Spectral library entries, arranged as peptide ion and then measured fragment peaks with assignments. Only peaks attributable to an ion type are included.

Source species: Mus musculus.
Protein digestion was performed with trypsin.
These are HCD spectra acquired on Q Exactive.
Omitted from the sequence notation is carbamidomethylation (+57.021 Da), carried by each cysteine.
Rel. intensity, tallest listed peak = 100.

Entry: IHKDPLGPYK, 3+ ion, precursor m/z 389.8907
84.082	27	immonium K-NH3
86.097	100	immonium L/I
110.072	29	immonium H
129.103	32	y1-H2O
130.087	16	y1-NH3
136.076	19	immonium Y
147.113	26	y1
251.151	11	b2
296.167	5	b5++
310.177	8	y2
381.187	6	int(HKD)
407.230	9	y3
464.251	34	y4
494.274	7	b4
527.790	9	y9++
674.390	10	y6
Assignment confidence: 99%

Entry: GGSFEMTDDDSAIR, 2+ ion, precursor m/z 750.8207
120.081	64	immonium F
175.119	11	y1
202.082	10	b3
249.125	9	int(FE-CO)
277.120	11	int(FE)
446.271	15	y4
561.297	18	y5
791.354	32	y7
892.402	73	y8
1023.448	100	y9
1134.460	14	y10-H2O
1152.472	45	y10
Assignment confidence: 99%

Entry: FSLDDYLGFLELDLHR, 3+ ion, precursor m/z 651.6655
136.076	31	immonium Y
175.120	14	y1
201.123	14	int(SL)
207.113	26	a2
312.180	17	y2
425.261	48	y3
540.290	24	y4
653.368	61	y5
782.421	26	y6
895.500	88	y7
1042.585	17	y8
1099.583	100	y9
1212.672	23	y10
Assignment confidence: 99%

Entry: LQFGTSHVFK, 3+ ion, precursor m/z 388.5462
84.045	7	immonium Q-NH3
84.081	16	immonium K-NH3
86.097	100	immonium L/I
101.071	3	immonium Q
110.072	17	immonium H
120.081	51	immonium F
129.103	13	y1-H2O
130.087	6	y1-NH3
147.113	14	y1
242.149	6	b2
294.181	8	y2
309.177	2	y5++
324.165	3	int(SHV)
393.250	2	y3
516.770	2	y9-H2O++
517.260	3	y9-NH3++
617.341	3	y5
775.405	8	y7
Assignment confidence: 99%